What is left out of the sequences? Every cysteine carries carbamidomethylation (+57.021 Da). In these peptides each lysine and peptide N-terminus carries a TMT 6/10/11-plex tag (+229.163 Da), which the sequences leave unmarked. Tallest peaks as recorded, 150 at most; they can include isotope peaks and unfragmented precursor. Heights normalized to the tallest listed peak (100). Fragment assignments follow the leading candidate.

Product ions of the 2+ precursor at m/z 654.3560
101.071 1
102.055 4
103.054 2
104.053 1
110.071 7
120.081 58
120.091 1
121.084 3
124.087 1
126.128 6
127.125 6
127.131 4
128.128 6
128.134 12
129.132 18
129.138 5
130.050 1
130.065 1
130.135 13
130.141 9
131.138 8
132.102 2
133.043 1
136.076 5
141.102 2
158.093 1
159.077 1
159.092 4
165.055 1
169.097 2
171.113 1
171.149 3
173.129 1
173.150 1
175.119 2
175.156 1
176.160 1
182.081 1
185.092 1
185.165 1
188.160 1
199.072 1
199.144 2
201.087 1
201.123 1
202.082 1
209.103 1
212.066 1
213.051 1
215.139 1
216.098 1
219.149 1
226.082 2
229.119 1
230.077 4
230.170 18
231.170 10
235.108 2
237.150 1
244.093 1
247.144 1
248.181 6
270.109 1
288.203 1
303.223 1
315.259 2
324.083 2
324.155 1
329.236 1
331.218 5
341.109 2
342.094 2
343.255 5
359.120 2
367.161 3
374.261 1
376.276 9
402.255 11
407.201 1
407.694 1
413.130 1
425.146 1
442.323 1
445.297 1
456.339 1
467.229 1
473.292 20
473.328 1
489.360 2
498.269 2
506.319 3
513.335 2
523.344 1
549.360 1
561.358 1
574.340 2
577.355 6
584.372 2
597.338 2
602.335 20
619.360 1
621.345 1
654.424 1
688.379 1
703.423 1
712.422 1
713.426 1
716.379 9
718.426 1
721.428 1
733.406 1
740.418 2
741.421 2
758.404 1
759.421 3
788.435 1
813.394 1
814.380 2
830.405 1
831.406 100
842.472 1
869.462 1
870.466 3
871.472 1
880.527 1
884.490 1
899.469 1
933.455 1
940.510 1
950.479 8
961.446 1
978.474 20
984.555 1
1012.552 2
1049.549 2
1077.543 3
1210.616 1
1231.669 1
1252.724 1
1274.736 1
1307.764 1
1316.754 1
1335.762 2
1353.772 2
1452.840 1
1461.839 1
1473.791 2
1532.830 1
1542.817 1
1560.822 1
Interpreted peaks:
  132.102 y_1 +L
  231.170 y_2 +V
  331.218 b_1 +T
  402.255 b_2 +A
  473.292 b_3 +A
  602.335 b_4 +E
  716.379 b_5 +N
  831.406 b_6 +D
  978.474 b_7 +F
  1077.543 b_8 +V
  813.394 b_6-H2O
  814.380 b_6-NH3
  961.446 b_7-NH3
  303.223 a_1
  374.261 a_2
  445.297 a_3
  574.340 a_4
  688.379 a_5
  950.479 a_7
  1049.549 a_8
  171.149 VV-CO internal
  199.144 VV internal
  201.087 AE internal
  202.082 ND-CO internal
  216.098 EN-CO internal
  219.149 FV-CO internal
  226.082 EN-H2O internal
  230.077 ND internal
  244.093 EN internal
  247.144 FV internal
  341.109 END-H2O internal
  359.120 END internal
  102.055 immonium E
  120.081 immonium F
  230.170 intact tag
  126.128 reporter ion
  127.125 reporter ion
  127.131 reporter ion
  128.128 reporter ion
  128.134 reporter ion
  129.132 reporter ion
  129.138 reporter ion
  130.135 reporter ion
  130.141 reporter ion
  131.138 reporter ion
  121.084 immonium F 13C
Suggested sequence: TAAENDFVVL
Est. probability: 99%
Modifications: only the fixed ones
Formula: C56[13C]4H95N12[15N]O19
Monoisotopic mass: 1306.6972 Da
Cleavages seen: 9 of 9
Organism: Homo sapiens
Observed mass: 1306.697 Da
Order not fixed by the main ion series: none

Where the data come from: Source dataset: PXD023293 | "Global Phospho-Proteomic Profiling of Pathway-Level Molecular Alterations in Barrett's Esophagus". The sample comes from Homo sapiens. Conditions of this sample: material: esophageal biopsy; multiplexed: Barrett's esophagus, paired adjacent normal and non-Barrett's control biopsies. The proteins were cleaved with trypsin. The experiment used Q Exactive HF-X as its mass spectrometer. Peaks come from MaxQuant's processed lists, in which most multiply charged fragments are given as 1+.